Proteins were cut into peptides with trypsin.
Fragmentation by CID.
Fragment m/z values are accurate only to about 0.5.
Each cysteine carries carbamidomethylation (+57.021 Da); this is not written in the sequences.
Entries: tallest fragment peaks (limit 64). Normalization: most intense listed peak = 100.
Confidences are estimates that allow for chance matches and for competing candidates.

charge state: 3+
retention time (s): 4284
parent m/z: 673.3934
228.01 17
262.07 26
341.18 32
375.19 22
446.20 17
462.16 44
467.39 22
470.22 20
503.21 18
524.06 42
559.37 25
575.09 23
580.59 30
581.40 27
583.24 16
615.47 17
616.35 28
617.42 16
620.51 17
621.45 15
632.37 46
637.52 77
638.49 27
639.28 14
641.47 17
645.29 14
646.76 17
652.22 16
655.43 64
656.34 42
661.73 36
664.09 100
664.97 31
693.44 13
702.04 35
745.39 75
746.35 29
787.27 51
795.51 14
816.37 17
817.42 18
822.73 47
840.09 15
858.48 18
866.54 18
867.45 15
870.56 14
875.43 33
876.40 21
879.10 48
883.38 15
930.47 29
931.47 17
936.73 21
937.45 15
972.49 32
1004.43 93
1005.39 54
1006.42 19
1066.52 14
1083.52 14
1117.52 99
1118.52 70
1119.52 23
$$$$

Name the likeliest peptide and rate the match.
{"VPRPVLAEAINIEGLALDK": 0.99}

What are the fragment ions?
262.07 y2, 375.19 y3, 446.20 y4, 467.39 b9(2+), 524.06 b10(2+), 559.37 y5, 580.59 b11(2+), 616.35 y6, 637.52 b12(2+), 645.29 b6-NH3, 702.04 b13(2+), 745.39 y7, 746.35 y7 13C, 787.27 b15(2+), 822.73 b16(2+), 858.48 y8, 879.10 b17(2+), 936.73 b18(2+), 972.49 y9